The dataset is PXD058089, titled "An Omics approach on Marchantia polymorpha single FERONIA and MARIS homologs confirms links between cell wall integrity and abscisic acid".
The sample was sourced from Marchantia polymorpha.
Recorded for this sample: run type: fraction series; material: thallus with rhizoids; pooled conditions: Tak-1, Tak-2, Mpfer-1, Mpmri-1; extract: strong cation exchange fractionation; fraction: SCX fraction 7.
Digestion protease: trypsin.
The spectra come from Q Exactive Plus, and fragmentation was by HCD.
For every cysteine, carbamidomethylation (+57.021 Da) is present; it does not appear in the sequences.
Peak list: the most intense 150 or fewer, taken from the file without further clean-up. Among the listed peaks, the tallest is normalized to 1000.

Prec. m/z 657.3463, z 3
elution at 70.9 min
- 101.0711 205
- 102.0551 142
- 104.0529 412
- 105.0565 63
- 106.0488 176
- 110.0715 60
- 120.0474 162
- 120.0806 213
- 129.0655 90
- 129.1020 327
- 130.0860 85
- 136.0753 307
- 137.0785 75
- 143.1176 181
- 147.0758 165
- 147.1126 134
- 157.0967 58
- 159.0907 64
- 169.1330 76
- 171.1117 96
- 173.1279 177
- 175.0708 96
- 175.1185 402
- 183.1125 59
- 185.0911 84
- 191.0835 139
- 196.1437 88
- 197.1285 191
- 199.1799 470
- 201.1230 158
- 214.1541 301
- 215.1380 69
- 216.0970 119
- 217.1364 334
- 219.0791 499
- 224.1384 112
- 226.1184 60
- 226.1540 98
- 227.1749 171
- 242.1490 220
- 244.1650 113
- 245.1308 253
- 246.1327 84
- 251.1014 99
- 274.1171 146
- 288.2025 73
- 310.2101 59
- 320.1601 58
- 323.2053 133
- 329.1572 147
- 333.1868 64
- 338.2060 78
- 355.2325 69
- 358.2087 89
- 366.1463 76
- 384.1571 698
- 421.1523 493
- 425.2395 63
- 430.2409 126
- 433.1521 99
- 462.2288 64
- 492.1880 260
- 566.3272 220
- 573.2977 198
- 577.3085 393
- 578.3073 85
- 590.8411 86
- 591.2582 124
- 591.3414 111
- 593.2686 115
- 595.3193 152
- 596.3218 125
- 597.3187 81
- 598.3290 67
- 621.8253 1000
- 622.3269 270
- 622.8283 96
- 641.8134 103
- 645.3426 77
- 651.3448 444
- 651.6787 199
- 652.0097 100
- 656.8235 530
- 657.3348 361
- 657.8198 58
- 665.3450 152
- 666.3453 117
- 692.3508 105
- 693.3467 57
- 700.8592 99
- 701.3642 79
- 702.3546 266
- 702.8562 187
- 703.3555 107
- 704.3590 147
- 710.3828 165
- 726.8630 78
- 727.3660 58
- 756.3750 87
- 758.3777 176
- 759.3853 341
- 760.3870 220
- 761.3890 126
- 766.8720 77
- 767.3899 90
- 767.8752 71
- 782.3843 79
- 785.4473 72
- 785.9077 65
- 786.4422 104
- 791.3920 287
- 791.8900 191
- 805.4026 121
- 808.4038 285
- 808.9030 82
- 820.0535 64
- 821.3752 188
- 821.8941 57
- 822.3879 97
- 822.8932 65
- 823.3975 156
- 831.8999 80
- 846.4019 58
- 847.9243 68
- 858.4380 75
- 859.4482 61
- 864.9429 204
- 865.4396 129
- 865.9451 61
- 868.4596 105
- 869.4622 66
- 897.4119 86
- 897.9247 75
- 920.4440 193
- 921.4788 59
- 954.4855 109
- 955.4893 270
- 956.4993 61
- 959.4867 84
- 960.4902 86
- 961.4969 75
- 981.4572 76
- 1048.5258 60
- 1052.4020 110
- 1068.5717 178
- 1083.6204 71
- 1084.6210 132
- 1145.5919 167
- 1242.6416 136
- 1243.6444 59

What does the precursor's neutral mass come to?
(m/z − 1.00728) × 3 = 1969.017 Da.

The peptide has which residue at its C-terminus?
Arginine, R.

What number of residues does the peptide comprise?
It contains 18 residues.

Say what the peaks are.
y1 (175.1185), y3 (333.1868), y4 (430.2409), y5 (577.3085), y7 (821.3752), y8 (920.4440), y10 (1145.5919), y10²⁺ (573.2977), y11 (1242.6416), y11²⁺ (621.8253), y12²⁺ (665.3450), y13²⁺ (700.8592), y15²⁺ (808.4038), y16²⁺ (864.9429), b2 (242.1490), b3 (355.2325), y13-NH3²⁺ (692.3508), y14-NH3²⁺ (756.3750), b2-H2O (224.1384), b3-NH3 (338.2060), b4-NH3 (425.2395), b7-H2O (710.3828), b11-H2O²⁺ (566.3272), a1 (101.0711), a2 (214.1541), precursor-H2O³⁺ (651.3448), PPK internal (323.2053), PPKVED internal (666.3453), imm E (102.0551), imm F (120.0806), y5 isotope (578.3073), y11²⁺ isotope (622.3269), y11²⁺ 2nd isotope (622.8283), precursor-H2O³⁺ isotope (651.6787), precursor-H2O³⁺ 2nd isotope (652.0097), y13²⁺ isotope (701.3642), y15²⁺ isotope (808.9030), y16²⁺ isotope (865.4396), y16²⁺ 2nd isotope (865.9451), y11 isotope (1243.6444)

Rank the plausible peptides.
QLLSQASPPKVEDFPSAR
Confidence in the match: 90%
Also possible: none found

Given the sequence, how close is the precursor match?
That is an error of -5.0 ppm, since the calculated m/z is 657.3496.